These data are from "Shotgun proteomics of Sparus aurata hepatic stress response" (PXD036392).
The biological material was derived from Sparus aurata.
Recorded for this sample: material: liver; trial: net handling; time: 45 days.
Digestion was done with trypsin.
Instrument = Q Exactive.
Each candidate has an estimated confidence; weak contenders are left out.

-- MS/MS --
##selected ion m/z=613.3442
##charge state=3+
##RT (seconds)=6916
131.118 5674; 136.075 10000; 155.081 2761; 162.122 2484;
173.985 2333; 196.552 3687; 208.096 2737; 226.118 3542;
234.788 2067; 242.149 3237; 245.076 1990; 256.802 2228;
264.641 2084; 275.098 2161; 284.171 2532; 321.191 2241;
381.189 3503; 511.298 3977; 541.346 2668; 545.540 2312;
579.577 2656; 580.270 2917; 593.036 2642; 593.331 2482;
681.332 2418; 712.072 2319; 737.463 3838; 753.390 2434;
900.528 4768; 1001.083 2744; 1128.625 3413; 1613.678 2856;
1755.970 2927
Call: LQGPATAAEVYLILNHK
Estimated confidence: highly likely, 90%
Lower-ranked matches: none found
Modifications: none | Elemental formula: C84H136N22O24 | Calculated mass: 1837.0098 Da | Precursor mass error: +0.5 ppm | Explained intensity: 34% | Cleavages seen: 5 of 16 | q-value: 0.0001 | Protein match: Glycerol-3-phosphate dehydrogenase [NAD(+)] (GPD1, A0A671W6R1) | Organism: Sparus aurata | Observed mass: 1837.011 Da | Order taken from the database: L1-Q2, G3-V10, L14-N15, H16-K17
Assignments: Imm-Y at 136.075, y7 at 900.528, y4 at 511.298, y6 at 737.463, int(GPA) at 226.118, y3-17 at 381.189, b2 at 242.149, y2 at 284.171